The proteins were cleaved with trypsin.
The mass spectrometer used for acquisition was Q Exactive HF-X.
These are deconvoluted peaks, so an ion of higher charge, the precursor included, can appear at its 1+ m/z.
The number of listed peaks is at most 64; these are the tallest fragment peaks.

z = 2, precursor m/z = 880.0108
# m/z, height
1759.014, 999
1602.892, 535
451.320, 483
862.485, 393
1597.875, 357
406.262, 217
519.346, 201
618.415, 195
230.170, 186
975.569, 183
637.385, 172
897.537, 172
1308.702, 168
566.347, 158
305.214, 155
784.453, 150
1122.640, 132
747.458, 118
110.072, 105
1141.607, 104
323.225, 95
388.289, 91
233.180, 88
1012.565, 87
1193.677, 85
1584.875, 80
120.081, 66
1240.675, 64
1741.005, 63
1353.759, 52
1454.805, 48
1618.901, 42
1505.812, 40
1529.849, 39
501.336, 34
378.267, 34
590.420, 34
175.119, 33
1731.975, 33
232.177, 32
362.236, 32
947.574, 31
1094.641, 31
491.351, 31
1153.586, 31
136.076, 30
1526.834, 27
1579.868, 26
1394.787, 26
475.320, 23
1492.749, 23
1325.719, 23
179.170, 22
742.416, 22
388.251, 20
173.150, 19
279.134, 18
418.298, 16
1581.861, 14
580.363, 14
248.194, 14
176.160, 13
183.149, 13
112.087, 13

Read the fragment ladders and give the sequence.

For precursor m/z 880.0108 and charge 2+: neutral mass 1758.007 Da.

Here is the y series, read from the C-terminus and starting from water plus a proton (19.018):
y1 451.320: +432.302 = K(+304.21)
y2 566.347: +115.027 = D
y3 637.385: +71.038 = A
y4 784.453: +147.068 = F
y5 897.537: +113.084 = L/I
y6 1012.565: +115.028 = D
y7 1141.607: +129.042 = E
y8 1240.675: +99.068 = V
y9 1353.759: +113.084 = L/I
Going from the last y ion to the whole peptide (MH+): 405.26 = T with the terminal +304.21

Reading the b ions from the N-terminus, with a proton (1.007) as the start:
b1 406.262: +405.255 = T with the terminal +304.21
b2 519.346: +113.084 = L/I
b3 618.415: +99.069 = V
b4 747.458: +129.043 = E
b5 862.485: +115.027 = D
b6 975.569: +113.084 = L/I
b7 1122.640: +147.071 = F
b8 1193.677: +71.037 = A
b9 1308.702: +115.025 = D
Last b ion to MH+ minus water: 432.30 = K(+304.21)

Result: [TMTpro]-TLVEDLFADK[TMTpro], 1758.006 Da (calculated). Note that the steps do not separate L from I.

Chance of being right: 99%
Identified fragments: imm. F (120.08), whole tag (305.21), a1 (378.27), b1 (406.26), y1 (451.32), a2 (491.35), b2-H2O (501.34), b2 (519.35), y2 (566.35), a3 (590.42), b3 (618.42), y3 (637.39), b4 (747.46), y4 (784.45), b5 (862.49), y5 (897.54), a6 (947.57), b6 (975.57), y6 (1012.57), a7 (1094.64), b7 (1122.64), y7 (1141.61), b8 (1193.68), y8 (1240.68), b9 (1308.70), y9 (1353.76), precursor (1759.01)